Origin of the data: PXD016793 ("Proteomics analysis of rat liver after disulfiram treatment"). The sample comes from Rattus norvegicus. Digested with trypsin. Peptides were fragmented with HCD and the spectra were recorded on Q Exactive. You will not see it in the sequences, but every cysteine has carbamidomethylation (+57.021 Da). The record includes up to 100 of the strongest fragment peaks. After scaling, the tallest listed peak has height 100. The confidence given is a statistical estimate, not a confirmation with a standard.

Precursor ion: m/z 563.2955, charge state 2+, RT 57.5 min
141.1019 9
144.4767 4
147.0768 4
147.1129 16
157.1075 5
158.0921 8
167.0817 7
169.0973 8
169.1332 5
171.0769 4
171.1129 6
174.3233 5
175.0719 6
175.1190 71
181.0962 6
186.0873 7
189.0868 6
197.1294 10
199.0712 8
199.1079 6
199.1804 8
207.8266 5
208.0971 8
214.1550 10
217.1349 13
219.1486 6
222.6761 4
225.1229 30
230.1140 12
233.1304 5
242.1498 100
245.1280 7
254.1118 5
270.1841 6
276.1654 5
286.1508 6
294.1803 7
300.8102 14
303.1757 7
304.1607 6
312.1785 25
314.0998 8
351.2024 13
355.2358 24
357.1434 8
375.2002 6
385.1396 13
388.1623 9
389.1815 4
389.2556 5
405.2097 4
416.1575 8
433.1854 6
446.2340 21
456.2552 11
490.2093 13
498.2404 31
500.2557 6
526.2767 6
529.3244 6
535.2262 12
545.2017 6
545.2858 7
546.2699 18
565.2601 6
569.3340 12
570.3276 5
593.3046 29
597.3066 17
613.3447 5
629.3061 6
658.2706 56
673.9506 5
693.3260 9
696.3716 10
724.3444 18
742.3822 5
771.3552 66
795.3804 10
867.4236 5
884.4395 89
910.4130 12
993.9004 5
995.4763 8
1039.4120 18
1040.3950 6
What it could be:
  LQLLCGEHR: 0.99
Modifications: only the fixed ones
Molecular formula: C47H80N16O14S
Intensity explained: 46%
Order not fixed by the main ion series: L1-Q2, G6-E7
Labelled peaks: 175.1190 [y1], 312.1785 [y2], 498.2404 [y4], 658.2706 [y5], 771.3552 [y6], 884.4395 [y7], 242.1498 [b2], 355.2358 [b3], 157.1075 [y1-H2O], 158.0921 [y1-NH3], 995.4763 [y8-NH3], 225.1229 [b2-NH3], 214.1550 [a2]
Likely co-fragmented peptide: ESDAMFAAER (2+, m/z 563.74): 304.1607 [y2], 375.2002 [y3], 446.2340 [y4], 593.3046 [y5], 724.3444 [y6], 795.3804 [y7], 910.4130 [y8]